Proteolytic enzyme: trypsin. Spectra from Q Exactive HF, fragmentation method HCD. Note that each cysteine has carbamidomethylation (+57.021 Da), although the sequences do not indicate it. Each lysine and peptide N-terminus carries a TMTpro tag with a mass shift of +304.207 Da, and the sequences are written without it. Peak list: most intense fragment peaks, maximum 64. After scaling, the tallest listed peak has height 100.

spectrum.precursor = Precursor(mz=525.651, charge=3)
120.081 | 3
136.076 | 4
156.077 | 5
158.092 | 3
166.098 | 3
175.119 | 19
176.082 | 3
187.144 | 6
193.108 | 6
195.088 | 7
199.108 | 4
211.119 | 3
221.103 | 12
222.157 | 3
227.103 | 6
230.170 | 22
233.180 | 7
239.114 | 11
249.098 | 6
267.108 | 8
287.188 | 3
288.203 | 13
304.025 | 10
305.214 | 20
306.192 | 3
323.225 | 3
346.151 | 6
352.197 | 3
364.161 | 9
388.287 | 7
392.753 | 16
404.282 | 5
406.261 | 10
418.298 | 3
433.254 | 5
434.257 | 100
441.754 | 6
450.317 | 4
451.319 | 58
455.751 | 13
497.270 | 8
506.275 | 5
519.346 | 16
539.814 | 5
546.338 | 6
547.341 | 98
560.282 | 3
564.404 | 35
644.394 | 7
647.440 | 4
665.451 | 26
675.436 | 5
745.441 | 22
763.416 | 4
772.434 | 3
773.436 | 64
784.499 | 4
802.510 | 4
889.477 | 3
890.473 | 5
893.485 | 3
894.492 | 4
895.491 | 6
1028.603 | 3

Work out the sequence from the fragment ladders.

Precursor record: m/z 525.651 | charge 3+ | neutral mass 1573.931 Da.

y series | from C-terminus | start H2O + H+ (19.018):
y1 451.319: +432.301 = K(+304.21)
y2 564.404: +113.085 = L/I
y3 665.451: +101.047 = T
y4 802.510: +137.059 = H
y6 1028.603: +226.093 = perhaps E + P (order unknown)
Beyond the last y ion, up to the whole peptide (MH+): 546.34 = perhaps E + L/I, after taking off the terminal +304.21 (order unknown)

b series, reading in from the N-terminus, initial value a proton (1.007):
b1 434.257: +433.250 = E with the terminal +304.21
b2 547.341: +113.084 = L/I
b3 644.394: +97.053 = P
b4 773.436: +129.042 = E

The matching peptide is ELPEHTLK; 1573.932 Da is its calculated mass. The ladders do not distinguish L from I.

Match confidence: very high
Peak assignments:
m/z 199.108: int PE-CO
m/z 211.119: int HT-CO
m/z 221.103: int HT-H2O
m/z 227.103: int PE
m/z 239.114: int HT
m/z 249.098: int EH-H2O
m/z 267.108: int EH
m/z 305.214: whole tag
m/z 346.151: int PEH-H2O
m/z 352.197: int HTL
m/z 364.161: int PEH
m/z 392.753: y4-H2O 2+
m/z 406.261: a1
m/z 434.257: b1
m/z 451.319: y1
m/z 455.751: b5 2+
m/z 497.270: b6-H2O 2+
m/z 506.275: b6 2+
m/z 519.346: a2
m/z 547.341: b2
m/z 564.404: y2
m/z 644.394: b3
m/z 647.440: y3-H2O
m/z 665.451: y3
m/z 745.441: a4
m/z 773.436: b4
m/z 784.499: y4-H2O
m/z 802.510: y4
m/z 1028.603: y6